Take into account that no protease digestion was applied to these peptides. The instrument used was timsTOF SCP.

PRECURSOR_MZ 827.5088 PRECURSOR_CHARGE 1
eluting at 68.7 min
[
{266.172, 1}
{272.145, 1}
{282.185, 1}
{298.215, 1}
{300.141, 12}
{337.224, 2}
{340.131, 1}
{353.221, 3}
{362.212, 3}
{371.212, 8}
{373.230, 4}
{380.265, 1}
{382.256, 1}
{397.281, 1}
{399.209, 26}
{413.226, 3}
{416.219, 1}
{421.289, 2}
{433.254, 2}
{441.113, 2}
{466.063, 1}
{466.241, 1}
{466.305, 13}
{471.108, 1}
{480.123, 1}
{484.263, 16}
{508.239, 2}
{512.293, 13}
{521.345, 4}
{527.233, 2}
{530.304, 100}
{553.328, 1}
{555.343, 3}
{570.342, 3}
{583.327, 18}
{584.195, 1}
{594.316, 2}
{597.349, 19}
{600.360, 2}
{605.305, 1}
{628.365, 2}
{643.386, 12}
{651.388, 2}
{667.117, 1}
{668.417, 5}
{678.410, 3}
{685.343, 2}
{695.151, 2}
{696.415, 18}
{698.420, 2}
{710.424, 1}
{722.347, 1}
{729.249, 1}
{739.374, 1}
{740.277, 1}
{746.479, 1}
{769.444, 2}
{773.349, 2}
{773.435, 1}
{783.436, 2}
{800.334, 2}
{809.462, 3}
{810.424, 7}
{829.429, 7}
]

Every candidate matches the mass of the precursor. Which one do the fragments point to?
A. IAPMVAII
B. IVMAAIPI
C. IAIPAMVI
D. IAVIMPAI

C
The matched b and y ions number 6 for A, 1 for B, 8 for C and 3 for D.

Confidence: 0.98
Peaks accounted for: 530.304 is y5, 399.209 is internal-PAMV, 597.349 is b6, 696.415 is b7, 466.305 is b5, 300.141 is internal-PAM, 643.386 is y6, 668.417 is a7, 413.226 is internal-IPAM, 362.212 is y3, 353.221 is internal-AIPA, 678.410 is b7-H2O, 433.254 is y4, 282.185 is internal-AIP, 298.215 is b3